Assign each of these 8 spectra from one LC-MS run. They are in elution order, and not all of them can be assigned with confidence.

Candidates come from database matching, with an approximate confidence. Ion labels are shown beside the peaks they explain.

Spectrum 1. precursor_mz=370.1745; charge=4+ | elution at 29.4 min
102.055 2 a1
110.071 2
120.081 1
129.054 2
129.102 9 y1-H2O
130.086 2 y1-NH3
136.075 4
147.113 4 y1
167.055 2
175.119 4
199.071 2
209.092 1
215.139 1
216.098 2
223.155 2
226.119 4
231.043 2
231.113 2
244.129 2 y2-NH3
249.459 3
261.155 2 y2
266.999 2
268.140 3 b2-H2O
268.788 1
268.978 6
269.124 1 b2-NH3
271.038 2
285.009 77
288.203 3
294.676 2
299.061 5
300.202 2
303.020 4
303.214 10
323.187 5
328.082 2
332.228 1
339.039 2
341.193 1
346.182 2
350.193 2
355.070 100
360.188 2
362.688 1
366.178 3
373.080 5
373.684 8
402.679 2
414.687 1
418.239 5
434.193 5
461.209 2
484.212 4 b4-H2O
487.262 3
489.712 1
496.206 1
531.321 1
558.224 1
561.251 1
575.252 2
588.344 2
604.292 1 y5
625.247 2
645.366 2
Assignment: ERTDEDKEDVNK, 90%

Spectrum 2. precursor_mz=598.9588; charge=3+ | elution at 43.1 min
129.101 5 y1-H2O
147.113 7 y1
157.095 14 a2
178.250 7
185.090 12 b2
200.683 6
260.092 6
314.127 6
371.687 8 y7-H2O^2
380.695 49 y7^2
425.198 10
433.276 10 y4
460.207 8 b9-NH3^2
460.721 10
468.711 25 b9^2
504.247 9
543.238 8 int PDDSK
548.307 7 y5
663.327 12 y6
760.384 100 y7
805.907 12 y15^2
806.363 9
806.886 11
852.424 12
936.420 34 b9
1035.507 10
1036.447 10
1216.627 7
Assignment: SPSVAHNENVPDDSKAK, 90%

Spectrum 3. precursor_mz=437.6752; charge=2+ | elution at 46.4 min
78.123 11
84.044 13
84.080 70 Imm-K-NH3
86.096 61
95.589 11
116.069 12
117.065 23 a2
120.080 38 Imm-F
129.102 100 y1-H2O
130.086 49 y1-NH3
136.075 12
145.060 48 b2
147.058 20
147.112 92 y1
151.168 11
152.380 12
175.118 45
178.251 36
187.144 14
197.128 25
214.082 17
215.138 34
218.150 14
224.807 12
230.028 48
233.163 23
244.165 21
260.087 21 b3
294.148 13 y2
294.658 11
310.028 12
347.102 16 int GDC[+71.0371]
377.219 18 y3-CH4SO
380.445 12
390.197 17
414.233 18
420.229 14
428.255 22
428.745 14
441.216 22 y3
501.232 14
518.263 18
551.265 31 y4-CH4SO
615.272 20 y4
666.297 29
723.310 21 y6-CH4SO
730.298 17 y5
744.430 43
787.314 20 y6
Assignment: SGDC[+71.0371]FM[+15.9949]K, 90%

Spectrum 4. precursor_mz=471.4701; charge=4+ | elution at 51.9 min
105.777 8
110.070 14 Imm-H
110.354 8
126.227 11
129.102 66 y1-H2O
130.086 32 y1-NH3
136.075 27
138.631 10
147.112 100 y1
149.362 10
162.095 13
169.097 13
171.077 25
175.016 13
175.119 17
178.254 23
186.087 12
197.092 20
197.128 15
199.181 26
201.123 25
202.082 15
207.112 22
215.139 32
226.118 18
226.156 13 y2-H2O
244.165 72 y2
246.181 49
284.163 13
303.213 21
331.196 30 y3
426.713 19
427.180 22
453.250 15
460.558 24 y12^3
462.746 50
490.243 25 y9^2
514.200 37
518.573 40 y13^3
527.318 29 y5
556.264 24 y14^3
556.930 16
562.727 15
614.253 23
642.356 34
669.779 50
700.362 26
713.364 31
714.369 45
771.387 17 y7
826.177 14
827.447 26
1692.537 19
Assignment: ESLC[+71.0371]REDAHEDPVSPK, 90%

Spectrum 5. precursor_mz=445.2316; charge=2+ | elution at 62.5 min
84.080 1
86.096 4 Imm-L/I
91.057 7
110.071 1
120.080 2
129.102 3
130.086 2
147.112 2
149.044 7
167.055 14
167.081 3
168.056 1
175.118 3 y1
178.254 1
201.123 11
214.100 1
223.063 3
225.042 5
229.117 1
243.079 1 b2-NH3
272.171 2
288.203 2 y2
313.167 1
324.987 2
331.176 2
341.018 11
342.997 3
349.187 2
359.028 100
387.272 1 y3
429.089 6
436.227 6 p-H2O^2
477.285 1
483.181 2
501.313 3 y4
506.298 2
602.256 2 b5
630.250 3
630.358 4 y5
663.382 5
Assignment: QMENVLR, 90%

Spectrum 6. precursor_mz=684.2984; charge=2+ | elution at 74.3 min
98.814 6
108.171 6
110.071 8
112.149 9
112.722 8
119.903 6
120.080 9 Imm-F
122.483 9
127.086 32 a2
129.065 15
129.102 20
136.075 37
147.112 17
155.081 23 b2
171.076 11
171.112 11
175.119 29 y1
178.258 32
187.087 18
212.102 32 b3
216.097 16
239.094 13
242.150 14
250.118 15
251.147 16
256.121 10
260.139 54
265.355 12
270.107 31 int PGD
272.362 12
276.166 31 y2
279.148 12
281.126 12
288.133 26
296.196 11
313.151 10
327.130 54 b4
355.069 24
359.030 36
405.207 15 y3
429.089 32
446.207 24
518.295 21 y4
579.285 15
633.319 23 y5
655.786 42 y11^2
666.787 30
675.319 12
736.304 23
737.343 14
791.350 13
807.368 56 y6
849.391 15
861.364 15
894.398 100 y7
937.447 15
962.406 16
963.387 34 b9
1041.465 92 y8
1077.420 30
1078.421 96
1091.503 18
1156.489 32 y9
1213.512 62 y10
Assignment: GPGDFSC[+71.0371]DLETR, 90%

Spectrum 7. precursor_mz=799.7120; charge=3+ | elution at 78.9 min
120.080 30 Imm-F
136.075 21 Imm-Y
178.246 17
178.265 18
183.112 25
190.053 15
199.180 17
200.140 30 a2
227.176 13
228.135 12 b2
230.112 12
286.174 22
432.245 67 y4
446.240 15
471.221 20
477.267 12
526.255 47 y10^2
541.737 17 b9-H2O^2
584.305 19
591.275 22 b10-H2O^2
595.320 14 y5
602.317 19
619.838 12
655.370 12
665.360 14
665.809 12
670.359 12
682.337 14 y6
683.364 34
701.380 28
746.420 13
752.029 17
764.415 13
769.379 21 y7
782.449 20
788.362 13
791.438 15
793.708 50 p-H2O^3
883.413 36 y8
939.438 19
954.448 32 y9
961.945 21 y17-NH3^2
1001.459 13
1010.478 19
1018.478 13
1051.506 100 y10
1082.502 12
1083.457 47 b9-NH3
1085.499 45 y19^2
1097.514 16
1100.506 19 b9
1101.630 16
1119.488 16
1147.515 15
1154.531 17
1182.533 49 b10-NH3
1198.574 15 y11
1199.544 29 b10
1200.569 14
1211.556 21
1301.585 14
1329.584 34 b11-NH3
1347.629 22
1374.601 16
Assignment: QVDDEDRLEVFPANSSYPSTK, 99%

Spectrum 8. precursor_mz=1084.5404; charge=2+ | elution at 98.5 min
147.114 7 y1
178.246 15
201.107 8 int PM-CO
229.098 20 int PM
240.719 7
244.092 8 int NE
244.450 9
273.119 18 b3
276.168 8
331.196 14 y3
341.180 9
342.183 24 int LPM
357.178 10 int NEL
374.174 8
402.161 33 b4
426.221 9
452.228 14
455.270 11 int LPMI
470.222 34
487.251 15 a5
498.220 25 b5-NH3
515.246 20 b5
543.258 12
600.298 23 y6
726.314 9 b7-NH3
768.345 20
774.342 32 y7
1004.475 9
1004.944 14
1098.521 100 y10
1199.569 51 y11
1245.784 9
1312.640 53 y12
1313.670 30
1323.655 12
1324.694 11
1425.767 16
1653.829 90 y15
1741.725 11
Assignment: TGNELPMILTPNIC[+71.0371]GPDPSK, 45%; alternatively TGNELPMILTPNLC[+71.0371]GPDPSK, 45%

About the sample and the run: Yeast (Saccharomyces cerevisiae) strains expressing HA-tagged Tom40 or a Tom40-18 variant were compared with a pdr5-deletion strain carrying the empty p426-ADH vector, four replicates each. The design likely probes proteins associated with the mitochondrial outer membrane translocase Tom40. Recorded for this sample: organism: Saccharomyces cerevisiae. Protease: trypsin. Fragmentation | HCD.